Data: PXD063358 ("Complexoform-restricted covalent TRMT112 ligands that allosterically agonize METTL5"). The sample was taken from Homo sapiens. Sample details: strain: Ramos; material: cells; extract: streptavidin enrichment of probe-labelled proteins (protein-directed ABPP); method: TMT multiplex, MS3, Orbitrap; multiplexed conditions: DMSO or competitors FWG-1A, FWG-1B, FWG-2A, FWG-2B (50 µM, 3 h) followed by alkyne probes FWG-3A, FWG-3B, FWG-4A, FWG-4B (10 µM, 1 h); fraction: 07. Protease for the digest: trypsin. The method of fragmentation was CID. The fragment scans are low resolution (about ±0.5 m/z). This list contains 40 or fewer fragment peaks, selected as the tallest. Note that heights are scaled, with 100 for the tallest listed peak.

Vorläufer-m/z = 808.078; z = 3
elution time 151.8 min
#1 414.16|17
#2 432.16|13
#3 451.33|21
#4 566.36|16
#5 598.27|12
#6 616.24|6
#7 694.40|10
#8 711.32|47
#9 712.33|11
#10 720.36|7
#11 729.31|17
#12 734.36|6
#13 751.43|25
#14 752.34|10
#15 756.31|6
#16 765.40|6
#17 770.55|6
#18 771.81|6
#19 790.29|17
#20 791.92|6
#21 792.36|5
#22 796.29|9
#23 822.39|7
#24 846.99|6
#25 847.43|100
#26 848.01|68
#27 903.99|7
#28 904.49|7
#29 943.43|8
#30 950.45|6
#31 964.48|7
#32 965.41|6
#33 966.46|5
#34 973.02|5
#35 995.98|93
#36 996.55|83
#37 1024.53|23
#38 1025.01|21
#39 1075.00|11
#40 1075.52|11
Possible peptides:
1. [Acetyl]-AC[Carbamidomethyl]TGPSLPSAFDILGAAGQDK[TMTpro] [99%]
Elemental formula: C99[13C]7H169N25[15N]2O35S | Calculated mass: 2421.2171 Da | Explained intensity: 63% | Backbone bonds with an ion: 13 of 20 | Protein: TIR domain-containing adapter molecule 1 (TICAM1, Q8IUC6) | Observed mass: 2421.212 Da | Order taken from the database: A1-C2, P5-S6, P8-A10, F11-L14
Ions assigned:
* 451.33 = y1+
* 566.36 = y2+
* 694.40 = y3+
* 751.43 = y4+
* 822.39 = y5+
* 950.45 = y7+
* 720.36 = y11++
* 847.43 = y14++
* 903.99 = y15++
* 995.98 = y17++
* 1024.53 = y18++
* 1075.52 = y19++
* 432.16 = b4+
* 616.24 = b6+
* 729.31 = b7+
* 765.40 = b15++
* 734.36 = y4-NH3+
* 414.16 = b4-H2O+
* 598.27 = b6-H2O+
* 711.32 = b7-H2O+
* 791.92 = b16-H2O++
* 712.33 = b7-H2O+ isotope
* 752.34 = y4+ isotope